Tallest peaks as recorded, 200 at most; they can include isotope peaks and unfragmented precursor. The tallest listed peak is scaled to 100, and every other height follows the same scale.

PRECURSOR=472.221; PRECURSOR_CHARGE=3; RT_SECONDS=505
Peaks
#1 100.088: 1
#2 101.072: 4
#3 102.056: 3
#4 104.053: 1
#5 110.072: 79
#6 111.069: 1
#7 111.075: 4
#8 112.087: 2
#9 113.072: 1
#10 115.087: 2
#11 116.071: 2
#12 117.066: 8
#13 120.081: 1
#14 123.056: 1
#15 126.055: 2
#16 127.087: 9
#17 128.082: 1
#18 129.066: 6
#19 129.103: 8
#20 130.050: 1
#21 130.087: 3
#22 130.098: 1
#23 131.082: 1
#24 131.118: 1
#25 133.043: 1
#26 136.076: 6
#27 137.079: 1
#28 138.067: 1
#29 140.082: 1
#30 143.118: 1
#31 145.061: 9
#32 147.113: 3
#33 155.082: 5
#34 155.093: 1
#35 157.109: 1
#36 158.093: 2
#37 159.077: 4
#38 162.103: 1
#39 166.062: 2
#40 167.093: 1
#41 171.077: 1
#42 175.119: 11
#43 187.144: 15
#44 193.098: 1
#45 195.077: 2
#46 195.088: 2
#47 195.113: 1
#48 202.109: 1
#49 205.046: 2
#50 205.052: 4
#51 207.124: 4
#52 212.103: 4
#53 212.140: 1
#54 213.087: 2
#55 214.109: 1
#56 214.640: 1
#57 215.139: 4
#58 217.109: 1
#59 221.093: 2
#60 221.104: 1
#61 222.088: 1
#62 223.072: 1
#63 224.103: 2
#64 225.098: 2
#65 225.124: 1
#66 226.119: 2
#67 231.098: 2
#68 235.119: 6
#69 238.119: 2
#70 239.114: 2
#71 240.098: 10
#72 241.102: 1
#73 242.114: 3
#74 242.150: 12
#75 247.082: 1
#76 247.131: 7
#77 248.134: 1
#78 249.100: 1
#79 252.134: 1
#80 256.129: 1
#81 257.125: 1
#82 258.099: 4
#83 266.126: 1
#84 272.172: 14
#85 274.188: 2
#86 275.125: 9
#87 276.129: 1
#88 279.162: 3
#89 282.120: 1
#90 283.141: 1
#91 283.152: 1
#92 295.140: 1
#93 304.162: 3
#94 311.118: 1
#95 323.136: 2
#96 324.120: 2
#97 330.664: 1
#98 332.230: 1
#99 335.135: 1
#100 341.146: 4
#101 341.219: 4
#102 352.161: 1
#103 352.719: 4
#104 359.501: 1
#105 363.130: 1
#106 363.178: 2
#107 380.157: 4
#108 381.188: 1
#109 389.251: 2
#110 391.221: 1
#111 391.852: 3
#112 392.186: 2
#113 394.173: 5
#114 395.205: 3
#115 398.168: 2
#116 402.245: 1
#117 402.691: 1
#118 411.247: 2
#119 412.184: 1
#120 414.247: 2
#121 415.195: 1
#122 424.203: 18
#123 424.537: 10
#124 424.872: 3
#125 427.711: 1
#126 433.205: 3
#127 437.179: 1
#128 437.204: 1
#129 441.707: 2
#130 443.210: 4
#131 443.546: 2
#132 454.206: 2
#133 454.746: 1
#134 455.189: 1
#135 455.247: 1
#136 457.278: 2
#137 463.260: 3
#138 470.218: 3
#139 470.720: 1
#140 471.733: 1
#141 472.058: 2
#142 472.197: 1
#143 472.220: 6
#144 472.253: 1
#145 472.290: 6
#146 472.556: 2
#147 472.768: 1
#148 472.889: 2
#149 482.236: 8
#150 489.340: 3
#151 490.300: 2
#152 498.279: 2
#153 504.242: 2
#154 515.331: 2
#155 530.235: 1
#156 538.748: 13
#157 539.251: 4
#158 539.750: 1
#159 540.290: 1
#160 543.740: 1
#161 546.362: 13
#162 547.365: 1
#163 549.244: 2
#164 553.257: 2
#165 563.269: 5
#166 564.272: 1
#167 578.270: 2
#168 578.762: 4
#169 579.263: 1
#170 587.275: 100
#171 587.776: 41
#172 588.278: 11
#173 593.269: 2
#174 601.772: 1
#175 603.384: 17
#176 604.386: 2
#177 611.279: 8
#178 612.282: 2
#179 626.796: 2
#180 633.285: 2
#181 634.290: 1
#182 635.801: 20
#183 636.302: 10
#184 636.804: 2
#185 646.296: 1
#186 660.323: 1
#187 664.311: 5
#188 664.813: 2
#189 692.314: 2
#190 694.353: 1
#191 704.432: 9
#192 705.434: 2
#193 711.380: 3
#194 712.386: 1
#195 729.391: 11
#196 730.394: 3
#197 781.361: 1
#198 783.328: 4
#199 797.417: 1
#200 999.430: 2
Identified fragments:
175.119: y1 +R
395.205: y3 +GY
482.236: y4 +S
611.279: y5 +E
783.328: y7 +GD
470.218: y8(2+) +R
538.748: y9(2+) +H
587.275: y10(2+) +P
391.852: y10(3+)
635.801: y11(2+) +P
424.203: y11(3+)
664.311: y12(2+) +G
443.210: y12(3+)
145.061: b2 +SG
242.114: b3 +P
402.691: b8(2+)
157.109: y1-H2O
158.093: y1-NH3
593.269: y5-H2O
578.270: y10-H2O(2+)
578.762: y10-NH3(2+)
626.796: y11-H2O(2+)
224.103: b3-H2O
530.235: b11-H2O(2+)
117.066: a2
472.220: p(3+)
127.087: internal GP-CO
155.082: internal GP
193.098: internal GY-CO
195.113: internal PP
207.124: internal PH-CO
221.093: internal GY
235.119: internal PH
252.134: internal GPP
391.221: internal PHR
563.269: internal PHRGD
660.323: internal PPHRGD
692.314: internal PHRGDE
102.056: immonium E
110.072: immonium H
112.087: immonium R-NH3
136.076: immonium Y
111.075: immonium H iso1
137.079: immonium Y iso1
392.186: y10(3+) iso1
424.537: y11(3+) iso1
424.872: y11(3+) iso2
443.546: y12(3+) iso1
470.720: y8(2+) iso1
472.556: p(3+) iso1
472.889: p(3+) iso2
539.251: y9(2+) iso1
539.750: y9(2+) iso2
564.272: internal PHRGD iso1
579.263: y10-NH3(2+) iso1
587.776: y10(2+) iso1
588.278: y10(2+) iso2
612.282: y5 iso1
636.302: y11(2+) iso1
636.804: y11(2+) iso2
664.813: y12(2+) iso1
First choice: SGPPHRGDESGYR - 99%
PTMs: none; Calculated monoisotopic mass: 1413.6385 Da; Backbone bonds with an ion: 10 of 12; Protein: Periphilin-1 (PPHLN1, Q8NEY8); Taxon: Homo sapiens

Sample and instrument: Derived from Homo sapiens. Cleavage enzyme: trypsin. Method used for fragmentation: HCD.